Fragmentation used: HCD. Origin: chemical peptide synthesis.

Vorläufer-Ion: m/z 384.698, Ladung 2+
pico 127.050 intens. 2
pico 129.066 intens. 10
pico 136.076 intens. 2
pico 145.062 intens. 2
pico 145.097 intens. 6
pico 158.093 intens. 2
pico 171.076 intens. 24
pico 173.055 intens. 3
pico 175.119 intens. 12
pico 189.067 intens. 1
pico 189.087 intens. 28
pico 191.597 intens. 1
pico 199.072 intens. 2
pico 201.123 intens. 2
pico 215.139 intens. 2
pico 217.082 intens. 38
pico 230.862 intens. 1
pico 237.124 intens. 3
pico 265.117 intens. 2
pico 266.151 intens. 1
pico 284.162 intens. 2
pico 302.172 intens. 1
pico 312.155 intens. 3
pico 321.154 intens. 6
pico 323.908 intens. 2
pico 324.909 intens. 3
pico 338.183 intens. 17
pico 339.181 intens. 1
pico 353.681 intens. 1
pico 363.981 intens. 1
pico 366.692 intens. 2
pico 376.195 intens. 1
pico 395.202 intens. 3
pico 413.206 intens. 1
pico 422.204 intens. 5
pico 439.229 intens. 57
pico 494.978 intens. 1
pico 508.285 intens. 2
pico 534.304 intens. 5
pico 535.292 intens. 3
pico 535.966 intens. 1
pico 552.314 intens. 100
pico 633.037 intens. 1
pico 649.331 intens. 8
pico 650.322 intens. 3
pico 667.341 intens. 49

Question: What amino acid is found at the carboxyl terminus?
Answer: R, arginine.

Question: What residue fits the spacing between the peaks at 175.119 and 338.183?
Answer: It works out to 163.064, which fits tyrosine (Y) (residue mass 163.063).

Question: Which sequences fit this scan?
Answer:
1) TDLTYR [99%]

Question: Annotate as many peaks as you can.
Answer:
- 136.076: imm(Y)
- 158.093: y1-NH3
- 175.119: y1
- 189.087: a2
- 199.072: b2-H2O
- 215.139: int LT
- 217.082: b2
- 237.124: int TY-CO
- 265.117: int TY
- 302.172: a3
- 312.155: b3-H2O
- 321.154: y2-NH3
- 338.183: y2
- 413.206: b4-H2O
- 422.204: y3-NH3
- 439.229: y3
- 534.304: y4-H2O
- 535.292: y4-NH3
- 552.314: y4
- 649.331: y5-H2O
- 667.341: y5

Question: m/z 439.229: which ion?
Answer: m/z 439.229, ion y3, the last 3 residues (TYR), charge 1+.

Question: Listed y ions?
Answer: y1, y2, y3, y4 and y5.